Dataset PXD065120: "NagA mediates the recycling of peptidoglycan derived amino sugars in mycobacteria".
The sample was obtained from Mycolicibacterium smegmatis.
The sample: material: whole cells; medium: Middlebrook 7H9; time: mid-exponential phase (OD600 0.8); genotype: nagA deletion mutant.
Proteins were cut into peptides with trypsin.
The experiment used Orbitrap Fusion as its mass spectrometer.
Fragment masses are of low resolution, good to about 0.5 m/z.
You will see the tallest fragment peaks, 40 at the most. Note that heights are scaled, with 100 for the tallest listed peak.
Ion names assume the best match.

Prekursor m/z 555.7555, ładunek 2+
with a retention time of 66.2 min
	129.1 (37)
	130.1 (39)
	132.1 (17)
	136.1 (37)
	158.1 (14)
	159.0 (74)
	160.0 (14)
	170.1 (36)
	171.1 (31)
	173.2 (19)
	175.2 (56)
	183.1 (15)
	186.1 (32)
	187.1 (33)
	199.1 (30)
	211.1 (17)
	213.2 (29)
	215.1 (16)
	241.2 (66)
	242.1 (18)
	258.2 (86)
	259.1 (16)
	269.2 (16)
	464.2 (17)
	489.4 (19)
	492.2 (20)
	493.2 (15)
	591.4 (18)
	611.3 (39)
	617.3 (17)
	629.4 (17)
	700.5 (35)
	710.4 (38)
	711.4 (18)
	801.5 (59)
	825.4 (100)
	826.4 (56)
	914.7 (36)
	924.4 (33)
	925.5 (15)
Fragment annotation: y1-17 (158.1); y1 (175.2); a2 (258.2); b2-17 (269.2); y3 (464.2); y4 (611.3); b5-18 (629.4); y5 (710.4); y5 13C (711.4); y6 (825.4); y6 13C (826.4); y7 (924.4); y7 13C (925.5)
Candidates, best first:
1) WVDVFC(+57.02)ER, 0.99
Modified residues: carbamidomethylation on C6
Monoisotopic mass: 1109.4964 Da
Precursor error: +0.0 ppm
Intensity explained: 39%
Bond coverage: 6 of 7
Protein: Imidazolonepropionase (hutI, A0QRN6)
Location: 195-202
Species: Mycolicibacterium smegmatis
Order not fixed by the main ion series: C6-E7